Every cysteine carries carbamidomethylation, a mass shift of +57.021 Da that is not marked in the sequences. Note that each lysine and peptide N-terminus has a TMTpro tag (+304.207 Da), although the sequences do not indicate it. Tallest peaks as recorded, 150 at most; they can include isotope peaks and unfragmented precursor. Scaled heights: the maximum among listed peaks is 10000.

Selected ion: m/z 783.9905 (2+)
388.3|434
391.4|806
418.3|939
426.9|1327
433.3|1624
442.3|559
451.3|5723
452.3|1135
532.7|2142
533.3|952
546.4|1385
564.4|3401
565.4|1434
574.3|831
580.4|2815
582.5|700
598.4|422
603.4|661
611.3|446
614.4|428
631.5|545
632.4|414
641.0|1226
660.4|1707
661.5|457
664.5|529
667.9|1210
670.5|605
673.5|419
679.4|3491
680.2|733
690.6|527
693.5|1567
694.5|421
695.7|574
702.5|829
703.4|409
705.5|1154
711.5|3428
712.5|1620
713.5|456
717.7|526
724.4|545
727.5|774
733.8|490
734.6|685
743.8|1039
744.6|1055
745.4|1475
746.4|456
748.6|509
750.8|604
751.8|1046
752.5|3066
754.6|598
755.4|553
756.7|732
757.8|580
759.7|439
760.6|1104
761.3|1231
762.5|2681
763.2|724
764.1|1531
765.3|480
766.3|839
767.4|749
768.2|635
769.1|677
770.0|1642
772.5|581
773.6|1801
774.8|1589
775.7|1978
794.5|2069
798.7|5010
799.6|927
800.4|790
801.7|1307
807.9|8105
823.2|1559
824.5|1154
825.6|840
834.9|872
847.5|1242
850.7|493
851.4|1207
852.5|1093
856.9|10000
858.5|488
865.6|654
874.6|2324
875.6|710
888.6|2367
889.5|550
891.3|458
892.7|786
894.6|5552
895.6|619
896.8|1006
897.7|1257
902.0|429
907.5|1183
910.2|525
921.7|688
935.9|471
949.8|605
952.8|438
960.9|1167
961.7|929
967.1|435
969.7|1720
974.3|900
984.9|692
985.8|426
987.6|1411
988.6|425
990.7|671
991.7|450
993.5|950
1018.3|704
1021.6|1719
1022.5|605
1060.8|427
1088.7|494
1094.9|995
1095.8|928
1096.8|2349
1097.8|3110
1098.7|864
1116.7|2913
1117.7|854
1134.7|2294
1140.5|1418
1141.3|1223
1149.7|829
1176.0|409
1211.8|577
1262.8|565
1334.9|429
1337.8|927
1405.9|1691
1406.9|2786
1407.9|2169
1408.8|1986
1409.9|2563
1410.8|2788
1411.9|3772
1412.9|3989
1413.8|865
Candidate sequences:
* QLNITIEK	99%
Formula: C58[13C]14H125N13[15N]4O20 | Precursor mass error: +1.7 ppm | Explained intensity: 18% | Taxon: Homo sapiens | Neutral mass: 1565.966 Da | Order not fixed by the main ion series: none
Peak labels:
451.3	y1
580.4	y2
693.5	y3
794.5	y4
907.5	y5
1021.6	y6
1134.7	y7
433.3	b1
546.4	b2
660.4	b3
773.6	b4
874.6	b5
987.6	b6
1116.7	b7
969.7	b6-H2O
1088.7	a7
452.3	y1 13C
661.5	b3 13C
694.5	y3 13C
875.6	b5 13C
988.6	b6 13C
1022.5	y6 13C

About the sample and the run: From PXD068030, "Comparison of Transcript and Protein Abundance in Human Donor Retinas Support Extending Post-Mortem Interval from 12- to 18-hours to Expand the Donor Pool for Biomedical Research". Source organism: Homo sapiens. Proteins were cut into peptides with trypsin. The spectra come from Orbitrap Eclipse, and fragmentation was by CID. Expect fragment mass errors of up to 0.5 m/z.